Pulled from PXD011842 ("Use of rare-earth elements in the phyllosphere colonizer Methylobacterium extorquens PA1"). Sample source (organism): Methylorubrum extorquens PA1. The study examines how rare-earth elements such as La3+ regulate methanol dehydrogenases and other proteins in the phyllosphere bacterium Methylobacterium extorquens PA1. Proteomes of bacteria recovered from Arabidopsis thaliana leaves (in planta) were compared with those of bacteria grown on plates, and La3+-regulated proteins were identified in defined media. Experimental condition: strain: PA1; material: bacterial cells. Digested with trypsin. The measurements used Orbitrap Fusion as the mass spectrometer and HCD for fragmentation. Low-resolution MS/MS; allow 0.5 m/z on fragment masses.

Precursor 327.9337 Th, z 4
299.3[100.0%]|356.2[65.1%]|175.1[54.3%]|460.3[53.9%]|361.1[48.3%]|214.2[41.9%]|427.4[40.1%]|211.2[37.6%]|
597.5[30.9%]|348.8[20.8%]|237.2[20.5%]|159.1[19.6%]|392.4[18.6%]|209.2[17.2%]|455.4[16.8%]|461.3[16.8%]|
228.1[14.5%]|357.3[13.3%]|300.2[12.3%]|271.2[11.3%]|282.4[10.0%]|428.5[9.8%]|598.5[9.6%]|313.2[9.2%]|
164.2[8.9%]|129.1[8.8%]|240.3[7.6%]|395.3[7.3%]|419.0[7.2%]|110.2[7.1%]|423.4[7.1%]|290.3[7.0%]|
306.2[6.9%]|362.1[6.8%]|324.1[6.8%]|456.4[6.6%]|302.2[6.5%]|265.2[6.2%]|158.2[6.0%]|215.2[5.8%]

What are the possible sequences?
ARAGVASVHVADR
Estimated confidence: 99%

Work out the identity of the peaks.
[(110.2, "imm H"), (158.2, "y1-NH3"), (175.1, "y1"), (211.2, "b2-NH3"), (228.1, "b2"), (271.2, "a3"), (299.3, "b3"), (348.8, "y6^2"), (356.2, "b4"), (357.3, "b4+i"), (361.1, "y3"), (362.1, "y3+i"), (392.4, "y7^2"), (455.4, "b5"), (456.4, "b5+i"), (460.3, "y4"), (461.3, "y4+i"), (597.5, "y5"), (598.5, "y5+i")]